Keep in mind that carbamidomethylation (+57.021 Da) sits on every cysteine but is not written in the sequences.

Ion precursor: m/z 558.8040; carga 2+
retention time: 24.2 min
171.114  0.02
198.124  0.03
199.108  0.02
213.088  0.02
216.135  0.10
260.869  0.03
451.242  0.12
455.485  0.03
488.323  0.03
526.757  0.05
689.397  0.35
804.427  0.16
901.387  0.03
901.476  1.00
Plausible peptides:
1. SKPDSNLSIR, probable, 90%
PTMs: none
Molecular formula: C46H81N15O17
Bond coverage: 4 of 9
Protein match: Titin (Ttn, A2ASS6)
Species: Mus musculus
Order not fixed by the main ion series: S1-K2, S5-N6, L7-R10
Ions assigned: 198.124 -> b2-18 | 199.108 -> b2-17 | 213.088 -> int. PD | 216.135 -> b2 | 451.242 -> y8^2+ | 488.323 -> y4 | 689.397 -> y6 | 804.427 -> y7 | 901.476 -> y8

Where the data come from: The sample under study is from Mus musculus. Conditions of this sample: material: soleus muscle fiber sarcoplasm, laser-microdissected; extract: tryptic digest. The enzyme used for digestion was trypsin. Spectra were acquired on Q Exactive.